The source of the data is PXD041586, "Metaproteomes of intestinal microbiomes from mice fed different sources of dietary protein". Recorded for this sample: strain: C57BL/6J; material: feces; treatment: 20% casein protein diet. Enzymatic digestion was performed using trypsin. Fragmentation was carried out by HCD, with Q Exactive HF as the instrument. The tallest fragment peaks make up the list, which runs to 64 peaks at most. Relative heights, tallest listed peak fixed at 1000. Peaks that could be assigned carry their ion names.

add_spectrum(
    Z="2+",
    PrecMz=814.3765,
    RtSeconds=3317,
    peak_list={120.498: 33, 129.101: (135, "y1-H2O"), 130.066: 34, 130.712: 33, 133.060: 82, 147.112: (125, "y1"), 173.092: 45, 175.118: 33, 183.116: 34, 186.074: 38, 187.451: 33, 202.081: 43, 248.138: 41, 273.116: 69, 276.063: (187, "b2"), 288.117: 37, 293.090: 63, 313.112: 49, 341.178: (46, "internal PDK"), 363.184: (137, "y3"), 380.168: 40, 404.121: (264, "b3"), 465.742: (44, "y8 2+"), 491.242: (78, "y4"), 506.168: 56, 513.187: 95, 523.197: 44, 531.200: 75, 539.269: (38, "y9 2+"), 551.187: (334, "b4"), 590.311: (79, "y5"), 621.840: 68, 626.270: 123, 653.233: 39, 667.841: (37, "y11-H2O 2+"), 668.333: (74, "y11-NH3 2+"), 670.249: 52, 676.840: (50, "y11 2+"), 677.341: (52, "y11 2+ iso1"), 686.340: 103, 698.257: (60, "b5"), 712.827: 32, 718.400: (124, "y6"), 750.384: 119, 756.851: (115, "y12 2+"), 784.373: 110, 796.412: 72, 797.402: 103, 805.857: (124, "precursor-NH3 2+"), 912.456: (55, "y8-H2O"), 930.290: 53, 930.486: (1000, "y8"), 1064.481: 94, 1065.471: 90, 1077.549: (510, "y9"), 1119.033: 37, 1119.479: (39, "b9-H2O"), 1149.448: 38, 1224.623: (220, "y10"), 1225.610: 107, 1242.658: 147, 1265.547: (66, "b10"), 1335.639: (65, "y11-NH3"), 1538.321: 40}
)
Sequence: DC[Carbamidomethyl]QFFPDKVQSEK - confident
Modified residues: carbamidomethylation on C2 | Precursor mass error: +2.2 ppm | Measured neutral mass: 1626.738 Da